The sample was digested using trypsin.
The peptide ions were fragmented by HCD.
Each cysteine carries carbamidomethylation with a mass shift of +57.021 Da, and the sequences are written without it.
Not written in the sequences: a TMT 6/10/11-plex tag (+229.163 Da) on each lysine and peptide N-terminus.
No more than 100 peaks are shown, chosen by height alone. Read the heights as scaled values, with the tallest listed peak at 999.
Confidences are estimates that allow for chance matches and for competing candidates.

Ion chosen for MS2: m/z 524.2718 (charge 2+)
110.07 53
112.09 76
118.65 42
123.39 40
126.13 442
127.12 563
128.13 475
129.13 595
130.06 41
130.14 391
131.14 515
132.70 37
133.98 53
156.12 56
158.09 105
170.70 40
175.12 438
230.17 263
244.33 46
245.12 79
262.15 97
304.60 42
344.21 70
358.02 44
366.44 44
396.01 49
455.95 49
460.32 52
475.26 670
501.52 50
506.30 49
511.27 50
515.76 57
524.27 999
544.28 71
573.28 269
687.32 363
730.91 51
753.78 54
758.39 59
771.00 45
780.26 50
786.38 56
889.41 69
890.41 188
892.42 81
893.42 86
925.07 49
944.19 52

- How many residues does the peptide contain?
  The peptide has 7 residues.

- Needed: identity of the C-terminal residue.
  Residue: arginine (R).

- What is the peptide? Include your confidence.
  NNDNVSR
Posterior probability: 95%

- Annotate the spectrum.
  175.12  y1
262.15  y2
475.26  y4
344.21  b1
573.28  b3
687.32  b4
786.38  b5
158.09  y1-NH3
245.12  y2-NH3
758.39  a5
515.76  precursor-NH3++
524.27  precursor++
112.09  immonium R-NH3
230.17  cleaved tag
126.13  reporter
127.12  reporter
128.13  reporter
129.13  reporter
130.14  reporter
131.14  reporter